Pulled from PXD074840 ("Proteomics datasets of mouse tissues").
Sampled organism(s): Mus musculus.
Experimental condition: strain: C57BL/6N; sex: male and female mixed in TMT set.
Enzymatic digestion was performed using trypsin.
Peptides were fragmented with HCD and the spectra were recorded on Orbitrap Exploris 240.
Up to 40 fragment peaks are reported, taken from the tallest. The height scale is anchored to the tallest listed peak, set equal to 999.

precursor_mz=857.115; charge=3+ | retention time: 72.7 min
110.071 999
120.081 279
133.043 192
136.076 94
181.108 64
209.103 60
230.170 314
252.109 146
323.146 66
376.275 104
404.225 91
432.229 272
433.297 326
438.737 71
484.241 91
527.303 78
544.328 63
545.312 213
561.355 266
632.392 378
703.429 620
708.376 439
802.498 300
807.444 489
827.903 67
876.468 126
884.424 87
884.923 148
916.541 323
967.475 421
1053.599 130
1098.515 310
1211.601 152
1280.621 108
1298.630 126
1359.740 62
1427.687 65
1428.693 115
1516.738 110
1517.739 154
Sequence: [+229.1629]-SDIYVC[+57.0215]MISFAHNVAAQGK[+229.1629] - 0.99
Modified residues: a TMT 6/10/11-plex tag on the N-terminus, carbamidomethylation on C6 and a TMT 6/10/11-plex tag on K19
Chemical formula: C108[13C]8H183N27[15N]2O32S2
Calculated mass: 2568.3234 Da
Bond coverage: 16 of 18
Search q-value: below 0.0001
Protein's organism: Mus musculus
Measured neutral mass: 2568.323 Da
Order taken from the database: S1-D2, F10-A11
Marked peaks: imm(H) (110.071); imm(F) (120.081); imm(C(cam)) (133.043); imm(Y) (136.076); AH-CO internal (181.108); AH internal (209.103); intact tag (230.170); HN internal (252.109); AHN internal (323.146); y1+ (376.275); b2+ (432.229); y2+ (433.297); y8++ (527.303); y3-NH3+ (544.328); b3+ (545.312); y3+ (561.355); y4+ (632.392); y5+ (703.429); b4+ (708.376); y6+ (802.498); b5+ (807.444); b13++ (884.424); b13++ isotope (884.923); y7+ (916.541); b6+ (967.475); y8+ (1053.599); b7+ (1098.515); b8+ (1211.601); b9-H2O+ (1280.621); b9+ (1298.630); b10-H2O+ (1427.687); b11+ (1516.738); b11+ isotope (1517.739)